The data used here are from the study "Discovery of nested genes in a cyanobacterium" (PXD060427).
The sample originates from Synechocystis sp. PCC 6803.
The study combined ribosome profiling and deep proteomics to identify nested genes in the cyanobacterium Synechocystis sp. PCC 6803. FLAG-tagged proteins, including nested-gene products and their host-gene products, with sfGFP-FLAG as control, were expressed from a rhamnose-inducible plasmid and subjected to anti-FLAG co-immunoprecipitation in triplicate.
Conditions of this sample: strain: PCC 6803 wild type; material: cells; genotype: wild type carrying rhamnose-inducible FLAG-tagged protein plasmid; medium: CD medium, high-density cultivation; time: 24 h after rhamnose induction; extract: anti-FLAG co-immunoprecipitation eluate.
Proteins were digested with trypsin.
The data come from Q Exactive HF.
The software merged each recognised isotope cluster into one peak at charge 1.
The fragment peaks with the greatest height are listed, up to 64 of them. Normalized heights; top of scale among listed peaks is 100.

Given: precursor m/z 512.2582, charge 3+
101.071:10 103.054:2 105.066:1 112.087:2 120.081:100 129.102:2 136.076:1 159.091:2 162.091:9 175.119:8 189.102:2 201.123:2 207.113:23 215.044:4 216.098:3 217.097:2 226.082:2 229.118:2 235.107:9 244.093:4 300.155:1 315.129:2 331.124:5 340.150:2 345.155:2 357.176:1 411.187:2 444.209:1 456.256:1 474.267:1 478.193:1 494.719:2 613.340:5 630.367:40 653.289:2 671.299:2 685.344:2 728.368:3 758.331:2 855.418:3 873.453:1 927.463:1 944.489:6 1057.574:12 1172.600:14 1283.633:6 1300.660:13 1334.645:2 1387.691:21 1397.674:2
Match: FSQDLAQDPTTRR
P(correct): 99%
Modified residues: none; Calculated monoisotopic mass: 1533.7536 Da; Precursor mass error: -0.5 ppm; Explained intensity: 87%; Bonds covered: 8 of 12; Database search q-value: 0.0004; Taxon: Synechocystis sp.; Precursor neutral mass: 1533.753 Da; Residues whose order the peaks leave open: Q7-D8, P9-R12
Assignments: imm F = 120.08 | y5 = 630.37 | a2 = 207.11 | y12 = 1387.69 | y10 = 1172.60 | y11 = 1300.66 | y9 = 1057.57 | imm Q = 101.07 | b2 = 235.11 | y1 = 175.12 | y11-NH3 = 1283.63 | y8 = 944.49 | y5-NH3 = 613.34 | internal-SQD = 331.12 | internal-QD = 244.09 | internal-SQ = 216.10 | y6-NH3 = 728.37 | b3-H2O = 345.16 | b2-H2O = 217.10 | internal-AQD = 315.13 | y12-H2O²⁺ = 685.34 | internal-DL = 229.12 | internal-DL-CO = 201.12 | imm R-NH3 = 112.09 | internal-QDL = 357.18 | b4 = 478.19 | y7 = 873.45 | internal-SQDL = 444.21 | internal-PTTR = 456.26 | y8-NH3 = 927.46 | internal-DLA = 300.16